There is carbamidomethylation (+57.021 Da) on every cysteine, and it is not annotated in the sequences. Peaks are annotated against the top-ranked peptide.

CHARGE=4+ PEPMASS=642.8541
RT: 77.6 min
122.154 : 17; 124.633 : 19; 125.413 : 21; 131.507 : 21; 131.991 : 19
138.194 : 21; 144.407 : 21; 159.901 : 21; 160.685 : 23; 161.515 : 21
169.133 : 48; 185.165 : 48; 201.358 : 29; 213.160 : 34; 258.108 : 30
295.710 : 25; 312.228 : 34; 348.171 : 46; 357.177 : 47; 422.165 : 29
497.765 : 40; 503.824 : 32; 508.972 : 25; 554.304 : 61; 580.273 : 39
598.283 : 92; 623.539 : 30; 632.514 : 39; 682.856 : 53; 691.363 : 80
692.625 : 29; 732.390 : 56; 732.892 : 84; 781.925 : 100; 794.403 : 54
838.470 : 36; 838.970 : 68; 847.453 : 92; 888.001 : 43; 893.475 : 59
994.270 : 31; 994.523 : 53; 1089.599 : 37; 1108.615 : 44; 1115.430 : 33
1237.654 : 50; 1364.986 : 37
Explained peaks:
  554.30 y4
  691.36 y5 +H
  847.45 y7 +GV
  994.52 y8 +F
  497.77 y8²⁺
  682.86 y11²⁺ +QEI
  732.39 y12²⁺ +V
  781.93 y13²⁺ +V
  838.47 y14²⁺ +I
  888.00 y15²⁺ +V
  598.28 b6
  794.40 b8 +PV
  893.48 b9 +V
  1089.60 y9-H2O
  580.27 b6-H2O
  185.17 int(VI-CO)
  213.16 int(VI)
  258.11 int(QE)
  312.23 int(VVI)
  357.18 int(VQE)
  732.89 y12²⁺ iso1
  838.97 y14²⁺ iso1
Best hit: QSDGPLPVVIVVQEIFGVHEHIR [probable]
Molecular formula: C117H186N32O33 | Calculated monoisotopic mass: 2567.3860 Da | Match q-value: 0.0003 | From protein: Putative carboxymethylenebutenolidase (ysgA, Q8X8L4) | Organism: Escherichia coli | Neutral mass: 2567.387 Da | Residues the ladder does not order: Q1-L6, P7-V8, Q13-I15, G17-V18, E20-R23

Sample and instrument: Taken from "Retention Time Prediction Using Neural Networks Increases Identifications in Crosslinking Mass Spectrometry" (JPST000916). The sample derives from Escherichia coli. Sample details: material: Fanconi anaemia monoubiquitin ligase complex; extract: SCX fractionation; fraction: SCX 25 to 28. Proteins were cut into peptides with trypsin. The experiment used Q Exactive as its mass spectrometer.